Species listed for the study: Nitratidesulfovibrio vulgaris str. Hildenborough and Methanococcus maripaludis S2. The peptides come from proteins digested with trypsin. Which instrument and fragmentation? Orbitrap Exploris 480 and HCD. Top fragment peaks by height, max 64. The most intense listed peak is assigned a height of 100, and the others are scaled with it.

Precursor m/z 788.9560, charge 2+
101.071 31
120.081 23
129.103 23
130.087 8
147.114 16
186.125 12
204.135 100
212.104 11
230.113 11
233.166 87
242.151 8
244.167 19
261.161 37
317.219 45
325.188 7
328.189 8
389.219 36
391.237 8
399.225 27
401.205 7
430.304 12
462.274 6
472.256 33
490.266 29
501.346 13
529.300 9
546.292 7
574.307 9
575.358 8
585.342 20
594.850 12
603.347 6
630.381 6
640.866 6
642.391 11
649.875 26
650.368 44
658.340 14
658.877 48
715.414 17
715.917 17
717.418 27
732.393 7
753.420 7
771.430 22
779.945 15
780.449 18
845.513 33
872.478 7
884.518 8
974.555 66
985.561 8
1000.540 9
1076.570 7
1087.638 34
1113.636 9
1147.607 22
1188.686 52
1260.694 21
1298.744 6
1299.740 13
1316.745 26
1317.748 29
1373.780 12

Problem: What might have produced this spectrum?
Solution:
* FIQTIEKSEALIGK [99%]

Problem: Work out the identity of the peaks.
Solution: 204.135 -> y2, 233.166 -> a2, 974.555 -> y9, 1188.686 -> y11, 658.877 -> y12 2+, 317.219 -> y3, 650.368 -> y12-NH3 2+, 261.161 -> b2, 389.219 -> b3, 1087.638 -> y10, 472.256 -> b4-H2O, 845.513 -> y8, 101.071 -> imm Q, 490.266 -> b4, 1317.748 -> y12 13C, 717.418 -> y7, 1316.745 -> y12, 649.875 -> y12-H2O 2+, 129.103 -> y1-H2O, 120.081 -> imm F, 1147.607 -> b10, 1260.694 -> b11, 585.342 -> b5-H2O, 780.449 -> prec-NH3 2+, 715.917 -> y13 2+ 13C, 715.414 -> y13 2+, 147.114 -> y1, 779.945 -> prec-H2O 2+, 501.346 -> y5, 1373.780 -> b12, 594.850 -> y11 2+, 430.304 -> y4, 186.125 -> y2-H2O, 212.104 -> internal-QT-H2O, 230.113 -> internal-QT, 574.307 -> b10 2+, 130.087 -> y1-NH3, 575.358 -> a5, 242.151 -> internal-IQ, 1076.570 -> b9, 732.393 -> b6, 401.205 -> internal-SEAL, 1298.744 -> y12-H2O, 462.274 -> a4, 603.347 -> b5, 630.381 -> y6